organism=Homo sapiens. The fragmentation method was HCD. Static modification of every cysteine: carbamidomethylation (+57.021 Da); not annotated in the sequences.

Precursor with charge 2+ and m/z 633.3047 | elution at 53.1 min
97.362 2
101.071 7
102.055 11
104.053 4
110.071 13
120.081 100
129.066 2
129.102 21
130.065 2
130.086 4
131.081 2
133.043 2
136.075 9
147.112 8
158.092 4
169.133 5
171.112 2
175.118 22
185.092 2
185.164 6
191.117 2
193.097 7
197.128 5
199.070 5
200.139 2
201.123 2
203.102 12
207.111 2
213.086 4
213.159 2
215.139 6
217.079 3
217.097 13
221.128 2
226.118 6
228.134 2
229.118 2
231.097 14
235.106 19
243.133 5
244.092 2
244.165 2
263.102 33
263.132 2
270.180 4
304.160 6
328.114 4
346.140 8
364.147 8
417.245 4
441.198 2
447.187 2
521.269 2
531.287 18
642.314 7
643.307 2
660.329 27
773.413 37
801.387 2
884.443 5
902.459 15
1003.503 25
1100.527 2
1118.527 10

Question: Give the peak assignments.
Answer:
imm(E): 102.055
imm(F): 120.081
y1-NH3: 158.092
y1: 175.118
internal-DT-H2O: 199.070
internal-NL-CO: 200.139
internal-TE-CO: 203.102
internal-TE-H2O: 213.086
internal-EL-CO: 215.139
internal-DT: 217.079
internal-NL: 228.134
internal-TE: 231.097
a2: 235.106
internal-EL: 243.133
internal-EN: 244.092
b2: 263.102
y2: 304.160
b3-H2O: 346.140
b3: 364.147
y3: 417.245
y4: 531.287
y5-H2O: 642.314
y5-NH3: 643.307
y5: 660.329
y6: 773.413
y7-H2O: 884.443
y7: 902.459
y8: 1003.503
y9-H2O: 1100.527
y9: 1118.527

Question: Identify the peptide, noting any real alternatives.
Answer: FDTELENLER, 0.99

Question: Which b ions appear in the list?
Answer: b2 and b3.

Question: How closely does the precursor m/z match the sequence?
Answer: theoretical_mz=633.3040; error=+1.0 ppm.

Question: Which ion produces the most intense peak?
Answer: Peak at m/z 120.081, assigned imm(F): the immonium ion of phenylalanine.